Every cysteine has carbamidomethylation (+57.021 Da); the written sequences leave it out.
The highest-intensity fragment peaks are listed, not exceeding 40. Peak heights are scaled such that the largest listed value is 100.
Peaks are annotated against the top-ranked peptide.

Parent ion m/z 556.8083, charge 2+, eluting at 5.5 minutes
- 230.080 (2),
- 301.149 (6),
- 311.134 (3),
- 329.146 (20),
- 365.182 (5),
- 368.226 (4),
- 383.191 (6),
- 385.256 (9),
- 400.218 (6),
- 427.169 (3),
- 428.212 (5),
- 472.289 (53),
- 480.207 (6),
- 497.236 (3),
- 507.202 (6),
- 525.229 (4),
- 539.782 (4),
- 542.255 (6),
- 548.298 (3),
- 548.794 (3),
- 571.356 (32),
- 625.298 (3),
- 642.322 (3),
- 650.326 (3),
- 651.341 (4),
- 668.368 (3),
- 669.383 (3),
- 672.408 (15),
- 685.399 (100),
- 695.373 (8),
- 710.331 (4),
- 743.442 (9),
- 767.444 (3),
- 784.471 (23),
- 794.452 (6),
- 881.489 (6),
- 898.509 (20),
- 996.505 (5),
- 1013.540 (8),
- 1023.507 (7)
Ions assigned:
385.256 → y3 +PLR
472.289 → y4 +S
571.356 → y5 +V
685.399 → y6 +N
784.471 → y7 +V
898.509 → y8 +N
1013.540 → y9 +D
329.146 → b3 +VDN
428.212 → b4 +V
542.255 → b5 +N
368.226 → y3-NH3
668.368 → y6-NH3
767.444 → y7-NH3
881.489 → y8-NH3
996.505 → y9-NH3
311.134 → b3-H2O
525.229 → b5-NH3
301.149 → a3
400.218 → a4
548.298 → p-NH3++
Candidate peptides:
1. VDNVNVSPLR (0.99)
Molecular formula: C47H81N15O16
Calculated mass: 1111.5986 Da
Explained intensity: 76%
Taxon: Saccharomyces cerevisiae
Order taken from the database: P8-R10

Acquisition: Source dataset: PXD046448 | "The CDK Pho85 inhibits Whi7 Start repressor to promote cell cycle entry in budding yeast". Source species: Saccharomyces cerevisiae. Digestion protease: trypsin.